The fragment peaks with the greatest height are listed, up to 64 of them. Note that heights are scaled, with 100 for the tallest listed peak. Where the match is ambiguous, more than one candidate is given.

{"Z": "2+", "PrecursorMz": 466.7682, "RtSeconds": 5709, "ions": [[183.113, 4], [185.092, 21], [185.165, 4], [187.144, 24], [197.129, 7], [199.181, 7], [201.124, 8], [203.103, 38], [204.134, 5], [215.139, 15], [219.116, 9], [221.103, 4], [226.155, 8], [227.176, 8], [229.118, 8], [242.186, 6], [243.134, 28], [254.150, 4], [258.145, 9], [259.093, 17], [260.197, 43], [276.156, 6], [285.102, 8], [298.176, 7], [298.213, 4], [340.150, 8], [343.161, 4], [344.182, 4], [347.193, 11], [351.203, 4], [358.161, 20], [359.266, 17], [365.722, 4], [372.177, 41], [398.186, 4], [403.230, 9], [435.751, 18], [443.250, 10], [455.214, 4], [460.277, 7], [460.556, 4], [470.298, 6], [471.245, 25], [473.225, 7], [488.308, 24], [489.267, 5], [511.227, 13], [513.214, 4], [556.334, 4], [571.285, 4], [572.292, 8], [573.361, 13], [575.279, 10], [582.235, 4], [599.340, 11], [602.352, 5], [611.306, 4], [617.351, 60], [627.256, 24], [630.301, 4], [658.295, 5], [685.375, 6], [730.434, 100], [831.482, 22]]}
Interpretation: TTLEEVLK, probability 0.99
Chemical formula: C41H73N9O15
Monoisotopic mass: 931.5226 Da
Precursor error: -0.8 ppm
Explained intensity: 68%
Observed mass: 931.522 Da
Residues the ladder does not order: L7-K8
Peak assignments: 185.09 -> b2-H2O, 187.14 -> internal-TL-CO, 197.13 -> internal-TL-H2O, 201.12 -> internal-EV-CO, 203.10 -> b2, 215.14 -> internal-TL, 229.12 -> internal-EV, 242.19 -> y2-H2O, 243.13 -> internal-LE, 259.09 -> internal-EE, 260.20 -> y2, 298.18 -> b3-H2O, 340.15 -> internal-EEV-H2O, 344.18 -> internal-TLE, 358.16 -> internal-EEV, 359.27 -> y3, 365.72 -> y6++, 372.18 -> internal-LEE, 470.30 -> y4-H2O, 471.25 -> internal-LEEV, 473.23 -> internal-TLEE, 488.31 -> y4, 599.34 -> y5-H2O, 617.35 -> y5, 730.43 -> y6, 831.48 -> y7
Likely interfering peptide: M(+15.99)HLDNPVILAEK (3+, m/z 465.91): 276.16 -> y2, 285.10 -> b2, 347.19 -> y3, 398.19 -> b3, 460.28 -> y4, 513.21 -> b4, 573.36 -> y5, 627.26 -> b5

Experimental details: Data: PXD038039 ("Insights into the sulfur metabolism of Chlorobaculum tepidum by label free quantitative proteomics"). The sample comes from Chlorobaculum tepidum TLS. The peptides result from digestion with trypsin. Fragmentation by HCD.